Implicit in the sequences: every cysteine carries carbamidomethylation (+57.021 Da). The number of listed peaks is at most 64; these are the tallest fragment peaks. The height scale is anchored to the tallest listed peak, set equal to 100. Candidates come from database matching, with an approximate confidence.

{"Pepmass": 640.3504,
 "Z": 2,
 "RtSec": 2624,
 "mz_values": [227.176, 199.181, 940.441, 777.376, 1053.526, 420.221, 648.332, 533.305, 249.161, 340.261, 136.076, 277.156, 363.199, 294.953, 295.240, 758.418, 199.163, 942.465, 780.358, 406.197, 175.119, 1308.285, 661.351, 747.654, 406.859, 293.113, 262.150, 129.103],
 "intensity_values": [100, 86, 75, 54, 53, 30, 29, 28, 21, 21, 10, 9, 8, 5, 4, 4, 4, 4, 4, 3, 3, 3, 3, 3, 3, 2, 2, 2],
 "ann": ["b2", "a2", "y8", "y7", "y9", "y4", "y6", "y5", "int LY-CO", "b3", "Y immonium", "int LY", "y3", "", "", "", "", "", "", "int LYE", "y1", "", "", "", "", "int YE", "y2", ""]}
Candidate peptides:
1. LLLYEDIGTSR | 0.99
Calculated mass: 1278.6820 Da
Precursor error: +3.3 ppm
Matched intensity: 93%
Protein's organism: Homo sapiens

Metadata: Material from Homo sapiens was analysed. Ions fragmented via HCD.